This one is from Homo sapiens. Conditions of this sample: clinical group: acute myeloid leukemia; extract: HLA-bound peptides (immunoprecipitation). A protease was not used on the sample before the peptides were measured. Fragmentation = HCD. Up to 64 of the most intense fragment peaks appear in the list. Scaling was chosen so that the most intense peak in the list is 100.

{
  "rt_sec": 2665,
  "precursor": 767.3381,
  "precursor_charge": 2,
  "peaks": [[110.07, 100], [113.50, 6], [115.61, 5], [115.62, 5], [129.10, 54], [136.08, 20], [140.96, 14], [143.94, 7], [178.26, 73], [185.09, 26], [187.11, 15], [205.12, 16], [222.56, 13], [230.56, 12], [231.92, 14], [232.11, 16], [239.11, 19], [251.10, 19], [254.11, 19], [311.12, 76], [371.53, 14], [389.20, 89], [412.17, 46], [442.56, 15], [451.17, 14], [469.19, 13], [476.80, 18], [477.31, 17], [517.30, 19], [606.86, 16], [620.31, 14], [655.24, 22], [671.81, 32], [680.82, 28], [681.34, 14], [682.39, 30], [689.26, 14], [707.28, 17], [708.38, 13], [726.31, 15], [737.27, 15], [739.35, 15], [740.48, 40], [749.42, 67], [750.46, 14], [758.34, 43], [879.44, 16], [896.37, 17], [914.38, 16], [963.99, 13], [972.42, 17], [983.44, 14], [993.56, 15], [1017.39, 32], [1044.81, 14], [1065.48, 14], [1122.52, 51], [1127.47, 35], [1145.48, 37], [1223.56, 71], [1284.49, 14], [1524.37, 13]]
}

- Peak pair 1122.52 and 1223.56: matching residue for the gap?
  The gap is 101.04, which matches threonine (T), residue mass 101.05.

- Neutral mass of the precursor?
  1532.662 Da [(m/z − 1.00728) × 2].

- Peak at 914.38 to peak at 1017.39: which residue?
  The separation is 103.01, consistent with cysteine (C) at residue mass 103.01.

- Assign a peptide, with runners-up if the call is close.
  {"[Acetyl]-MHTGGETSACKPSSV": "99%"}

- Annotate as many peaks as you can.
  imm. H = 110.07; internal PS = 185.09; y2-H2O = 187.11; y2 = 205.12; internal CK = 232.11; internal HT = 239.11; b2 = 311.12; y4 = 389.20; b3 = 412.17; b4-H2O = 451.17; b4 = 469.19; y5 = 517.30; y6 = 620.31; b6 = 655.24; y14-H2O++ = 671.81; y14++ = 680.82; parent-H2O++ = 758.34; y9 = 879.44; b9-H2O = 896.37; b9 = 914.38; b10 = 1017.39; y11 = 1065.48; y12 = 1122.52; b11-H2O = 1127.47; b11 = 1145.48; y13 = 1223.56

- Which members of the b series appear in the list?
  b2, b3, b4, b6, b9, b10 and b11.

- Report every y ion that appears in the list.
  y2, y4, y5, y6, y9, y11, y12, y13 and y14.

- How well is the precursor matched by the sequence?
  Compared with the calculated m/z (767.3372), the error amounts to +1.1 ppm.